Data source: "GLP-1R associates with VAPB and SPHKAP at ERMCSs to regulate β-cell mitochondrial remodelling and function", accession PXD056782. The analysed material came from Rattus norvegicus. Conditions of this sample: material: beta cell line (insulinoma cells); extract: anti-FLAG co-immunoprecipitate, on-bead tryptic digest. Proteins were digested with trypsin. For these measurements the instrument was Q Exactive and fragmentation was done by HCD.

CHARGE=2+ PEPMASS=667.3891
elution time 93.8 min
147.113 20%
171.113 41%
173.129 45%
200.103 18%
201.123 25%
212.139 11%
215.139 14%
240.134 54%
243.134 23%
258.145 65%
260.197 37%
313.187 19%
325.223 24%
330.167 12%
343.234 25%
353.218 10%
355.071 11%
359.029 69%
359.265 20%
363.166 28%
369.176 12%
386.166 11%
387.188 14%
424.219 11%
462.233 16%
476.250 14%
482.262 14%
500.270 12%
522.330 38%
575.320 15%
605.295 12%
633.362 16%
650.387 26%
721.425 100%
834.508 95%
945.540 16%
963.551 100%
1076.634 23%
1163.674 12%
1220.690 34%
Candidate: LGSLELAQYVLK
Confidence in the match: confident, 99%
Modified residues: none
Chemical formula: C62H104N14O18
Calculated monoisotopic mass: 1332.7653 Da
Intensity explained: 83%
Bond coverage: 11 of 11
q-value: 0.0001
Measured neutral mass: 1332.764 Da
Identified fragments: 147.113: y1+ | 260.197: y2+ | 359.265: y3+ | 522.330: y4+ | 650.387: y5+ | 721.425: y6+ | 834.508: y7+ | 963.551: y8+ | 1076.634: y9+ | 1163.674: y10+ | 1220.690: y11+ | 171.113: b2+ | 258.145: b3+ | 500.270: b5+ | 633.362: y5-NH3+ | 945.540: y8-H2O+ | 240.134: b3-H2O+ | 353.218: b4-H2O+ | 482.262: b5-H2O+ | 173.129: int. SL-CO | 200.103: int. AQ | 201.123: int. SL | 215.139: int. LE-CO | 243.134: int. LE | 313.187: int. LAQ | 330.167: int. SLE | 363.166: int. AQY | 387.188: int. GSLE | 462.233: int. AQYV | 476.250: int. LAQY